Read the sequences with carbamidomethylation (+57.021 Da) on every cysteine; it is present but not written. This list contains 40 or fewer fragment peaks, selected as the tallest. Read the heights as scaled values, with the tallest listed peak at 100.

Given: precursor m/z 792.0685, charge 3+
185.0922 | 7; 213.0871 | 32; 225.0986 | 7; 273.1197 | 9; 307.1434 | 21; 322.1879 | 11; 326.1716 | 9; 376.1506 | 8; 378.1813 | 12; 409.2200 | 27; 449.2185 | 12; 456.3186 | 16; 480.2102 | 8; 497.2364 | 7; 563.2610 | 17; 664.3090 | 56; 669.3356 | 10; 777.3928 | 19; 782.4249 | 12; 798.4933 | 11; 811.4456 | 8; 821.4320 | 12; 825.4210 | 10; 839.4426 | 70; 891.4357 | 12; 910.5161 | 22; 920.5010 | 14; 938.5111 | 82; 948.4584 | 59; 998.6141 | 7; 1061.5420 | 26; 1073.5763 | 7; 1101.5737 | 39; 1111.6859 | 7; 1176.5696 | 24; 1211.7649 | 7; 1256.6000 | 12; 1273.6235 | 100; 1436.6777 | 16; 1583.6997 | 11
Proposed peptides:
1. AIHSPYLGVYPDLGNITNAACK, confident
Molecular formula: C106H164N28O32S
Monoisotopic mass: 2373.1787 Da
Intensity explained: 90%
Backbone bonds with an ion: 17 of 21
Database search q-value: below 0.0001
Protein: L-ribulose-5-phosphate 3-epimerase (ulaE, A0A0B7GPY5)
Position in protein: 173-194
Measured neutral mass: 2373.184 Da
Stretches of unproven order: A1-H3, P5-Y6, C21-K22
Identified fragments: 1273.6235 (y12), 938.5111 (b9), 839.4426 (b8), 948.4584 (y9), 664.3090 (y6), 1101.5737 (b10), 213.0871 (int PD), 409.2200 (b4), 1061.5420 (y10), 1176.5696 (y11), 910.5161 (a9), 307.1434 (y2), 777.3928 (y7), 563.2610 (y5), 1436.6777 (y13), 920.5010 (b9-H2O), 449.2185 (y4), 378.1813 (y3), 821.4320 (b8-H2O), 891.4357 (y8), 1256.6000 (y12-NH3), 782.4249 (b7), 322.1879 (b3), 669.3356 (b6), 326.1716 (int PDL), 376.1506 (int YPD), 811.4456 (a8), 497.2364 (int PDLGN), 225.0986 (int HS), 1073.5763 (a10), 185.0922 (int SP)

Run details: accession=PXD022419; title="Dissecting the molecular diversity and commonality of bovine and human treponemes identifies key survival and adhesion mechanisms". Sample details: organism: Treponema phagedenis; material: cell pellet. Proteins were cut into peptides with trypsin. Which instrument? Q Exactive.